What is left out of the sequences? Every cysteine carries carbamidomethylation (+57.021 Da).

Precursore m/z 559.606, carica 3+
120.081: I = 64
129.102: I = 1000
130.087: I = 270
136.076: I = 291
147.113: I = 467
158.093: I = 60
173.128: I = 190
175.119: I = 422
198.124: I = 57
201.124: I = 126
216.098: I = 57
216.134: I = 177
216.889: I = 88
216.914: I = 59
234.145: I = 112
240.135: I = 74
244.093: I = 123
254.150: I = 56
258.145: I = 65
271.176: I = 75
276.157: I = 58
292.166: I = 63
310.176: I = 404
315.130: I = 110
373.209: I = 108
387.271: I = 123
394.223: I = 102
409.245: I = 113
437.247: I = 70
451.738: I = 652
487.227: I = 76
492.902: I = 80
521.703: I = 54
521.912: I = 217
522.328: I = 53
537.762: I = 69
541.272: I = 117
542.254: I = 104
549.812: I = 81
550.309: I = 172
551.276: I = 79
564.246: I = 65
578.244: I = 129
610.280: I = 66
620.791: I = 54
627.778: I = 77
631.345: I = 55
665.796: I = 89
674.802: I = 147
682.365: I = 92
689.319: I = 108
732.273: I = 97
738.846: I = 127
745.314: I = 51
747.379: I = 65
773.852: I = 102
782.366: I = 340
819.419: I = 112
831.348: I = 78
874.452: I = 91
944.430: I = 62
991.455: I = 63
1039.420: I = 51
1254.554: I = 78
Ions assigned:
| m/z | ion |
|---|---|
| 129.102 | y1-H2O |
| 130.087 | y1-NH3 |
| 136.076 | Imm-Y |
| 147.113 | y1 |
| 173.128 | a2 |
| 201.124 | b2 |
| 292.166 | y2-H2O |
| 310.176 | y2 |
| 409.245 | y3 |
| 487.227 | y8-H2O 2+ |
| 492.902 | y12 3+ |
| 521.912 | y13 3+ |
| 522.328 | y4 |
| 578.244 | b10 2+ |
| 610.280 | y10 2+ |
| 665.796 | y11-H2O 2+ |
| 674.802 | y11 2+ |
| 682.365 | y5 |
| 738.846 | y12 2+ |
| 773.852 | y13-NH3 2+ |
| 782.366 | y13 2+ |
| 819.419 | y6 |
Candidate peptides:
- ISKENNGDHCIVYK - 0.99
Mods: only the fixed ones | Intensity explained: 51% | Bond coverage: 10 of 13 | Precursor neutral mass: 1675.796 Da

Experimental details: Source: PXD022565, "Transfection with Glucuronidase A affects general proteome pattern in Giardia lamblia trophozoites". organism=Giardia duodenalis assemblage B. The study tests how stable transfection with a plasmid expressing a foreign gene (E. coli glucuronidase A, GusA, with a puromycin resistance marker) changes the whole proteome of Giardia lamblia WBC6 trophozoites. Untransfected and GusA-transfected trophozoites were compared by label-free shotgun proteomics with three biological replicates each and three repeat injections. Enzyme: trypsin. Instrument = Q Exactive HF; fragmentation = HCD.